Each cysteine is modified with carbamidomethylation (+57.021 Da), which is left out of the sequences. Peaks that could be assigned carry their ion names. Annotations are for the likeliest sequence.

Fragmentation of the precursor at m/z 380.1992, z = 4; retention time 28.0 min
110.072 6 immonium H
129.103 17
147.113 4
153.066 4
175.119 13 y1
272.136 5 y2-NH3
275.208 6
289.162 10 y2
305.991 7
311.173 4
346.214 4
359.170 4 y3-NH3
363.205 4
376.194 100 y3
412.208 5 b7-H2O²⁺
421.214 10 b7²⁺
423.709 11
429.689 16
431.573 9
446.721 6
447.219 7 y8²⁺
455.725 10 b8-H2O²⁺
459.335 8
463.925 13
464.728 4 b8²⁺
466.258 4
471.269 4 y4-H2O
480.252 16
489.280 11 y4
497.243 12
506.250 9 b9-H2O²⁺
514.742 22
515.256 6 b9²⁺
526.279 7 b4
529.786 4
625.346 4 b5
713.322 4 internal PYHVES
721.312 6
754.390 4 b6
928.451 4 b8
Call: KPYHVESSTLSNR
Confidence: 0.99
Also possible: none
Modifications: none | Calculated mass: 1516.7634 Da | Mass error: +2.8 ppm | Backbone bonds with an ion: 9 of 12 | From protein: Cyclin-dependent kinase-like 5 (CDKL5, O76039) | Position in protein: 314-326 | Precursor neutral mass: 1516.768 Da

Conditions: The biological source of the sample is Homo sapiens. Proteins were digested with trypsin. Note that fragmentation was by HCD.